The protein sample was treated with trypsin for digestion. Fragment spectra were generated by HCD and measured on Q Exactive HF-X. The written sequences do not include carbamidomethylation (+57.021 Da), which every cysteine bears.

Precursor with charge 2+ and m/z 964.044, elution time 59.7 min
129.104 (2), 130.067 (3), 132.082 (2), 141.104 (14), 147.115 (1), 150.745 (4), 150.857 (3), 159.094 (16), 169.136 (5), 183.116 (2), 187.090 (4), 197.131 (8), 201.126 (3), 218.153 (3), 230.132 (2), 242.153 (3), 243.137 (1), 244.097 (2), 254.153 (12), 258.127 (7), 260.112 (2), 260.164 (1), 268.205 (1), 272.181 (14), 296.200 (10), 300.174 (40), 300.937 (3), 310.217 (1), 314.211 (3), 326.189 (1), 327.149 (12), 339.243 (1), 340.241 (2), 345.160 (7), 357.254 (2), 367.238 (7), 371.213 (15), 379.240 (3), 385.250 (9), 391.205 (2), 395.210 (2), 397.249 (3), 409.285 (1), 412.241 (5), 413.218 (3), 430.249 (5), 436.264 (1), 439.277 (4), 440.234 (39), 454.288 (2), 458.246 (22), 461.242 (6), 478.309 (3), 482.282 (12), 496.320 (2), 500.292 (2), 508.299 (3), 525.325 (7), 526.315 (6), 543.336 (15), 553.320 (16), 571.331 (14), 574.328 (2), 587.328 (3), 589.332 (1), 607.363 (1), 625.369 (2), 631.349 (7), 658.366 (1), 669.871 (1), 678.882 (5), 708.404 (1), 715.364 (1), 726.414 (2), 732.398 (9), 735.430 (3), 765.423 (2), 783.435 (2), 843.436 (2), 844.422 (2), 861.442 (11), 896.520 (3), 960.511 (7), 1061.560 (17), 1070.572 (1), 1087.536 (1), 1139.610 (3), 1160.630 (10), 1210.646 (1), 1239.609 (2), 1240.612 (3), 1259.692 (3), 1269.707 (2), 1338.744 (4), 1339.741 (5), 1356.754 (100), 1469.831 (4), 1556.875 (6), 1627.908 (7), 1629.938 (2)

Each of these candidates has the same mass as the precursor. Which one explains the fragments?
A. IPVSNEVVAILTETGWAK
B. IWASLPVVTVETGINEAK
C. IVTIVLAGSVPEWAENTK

B; IWASLPVVTVETGINEAK.

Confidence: secure, 99%
Peak identities:
y1-H2O+	129.104
y1+	147.115
W immonium	159.094
int. PV-CO	169.136
int. PV	197.131
y2-NH3+	201.126
y2+	218.153
int. WA-CO	230.132
int. NE	244.097
int. WA	258.127
a2+	272.181
int. PVV	296.200
b2+	300.174
int. LPV	310.217
int. WAS-H2O	327.149
int. WAS	345.160
b3+	371.213
int. SLPV	397.249
int. LPVV	409.285
a4+	430.249
b4-H2O+	440.234
b4+	458.246
y4+	461.242
int. PVVTV	496.320
a5+	543.336
b5-H2O+	553.320
b5+	571.331
y5+	574.328
y6+	631.349
y13-H2O++	669.871
y13++	678.882
y7-NH3+	715.364
y14-H2O++	726.414
y7+	732.398
y14++	735.430
y8-H2O+	843.436
y8-NH3+	844.422
y8+	861.442
y9+	960.511
y10+	1061.560
y11+	1160.630
y12+	1259.692
y13-H2O+	1338.744
y13-H2O+ M+1	1339.741
y13+	1356.754
y14+	1469.831
y15+	1556.875
y16+	1627.908